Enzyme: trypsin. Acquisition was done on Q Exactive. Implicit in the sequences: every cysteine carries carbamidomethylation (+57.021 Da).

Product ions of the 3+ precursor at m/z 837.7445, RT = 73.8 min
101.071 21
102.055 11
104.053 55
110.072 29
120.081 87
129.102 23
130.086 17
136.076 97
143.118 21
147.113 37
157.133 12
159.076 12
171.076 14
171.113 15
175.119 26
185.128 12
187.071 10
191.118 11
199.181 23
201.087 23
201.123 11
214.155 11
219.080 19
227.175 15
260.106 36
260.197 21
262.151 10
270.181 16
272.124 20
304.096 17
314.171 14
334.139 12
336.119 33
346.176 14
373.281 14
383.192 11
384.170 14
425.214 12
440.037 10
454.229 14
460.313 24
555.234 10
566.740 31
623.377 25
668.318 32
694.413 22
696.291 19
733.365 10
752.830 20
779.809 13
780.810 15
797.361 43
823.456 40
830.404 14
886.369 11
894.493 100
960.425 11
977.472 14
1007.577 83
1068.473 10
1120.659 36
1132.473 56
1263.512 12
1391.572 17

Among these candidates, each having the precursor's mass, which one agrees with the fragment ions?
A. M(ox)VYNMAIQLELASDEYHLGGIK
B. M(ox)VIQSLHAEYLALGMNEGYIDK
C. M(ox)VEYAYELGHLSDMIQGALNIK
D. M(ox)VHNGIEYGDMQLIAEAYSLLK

D

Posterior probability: 0.99
Identified fragments: imm Q (101.071) | imm E (102.055) | imm M (104.053) | imm H (110.072) | y1-H2O (129.102) | y1-NH3 (130.086) | imm Y (136.076) | internal GI-CO (143.118) | y1 (147.113) | internal IA-CO (157.133) | internal GI (171.113) | internal IA (185.128) | internal LI-CO (199.181) | internal AE (201.087) | internal SL (201.123) | internal LI (227.175) | internal MQ (260.106) | y2 (260.197) | internal AEA (272.124) | internal GDM (304.096) | internal IAE (314.171) | internal YGD (336.119) | y3 (373.281) | b3 (384.170) | y4 (460.313) | b5 (555.234) | b10^2 (566.740) | y5 (623.377) | b6 (668.318) | y6 (694.413) | b12^2 (696.291) | b7-CH4SO (733.365) | b13^2 (752.830) | b7 (797.361) | y7 (823.456) | y8 (894.493) | b8 (960.425) | y9 (1007.577) | b10-CH4SO (1068.473) | y10 (1120.659) | b10 (1132.473) | b11 (1263.512) | b12 (1391.572)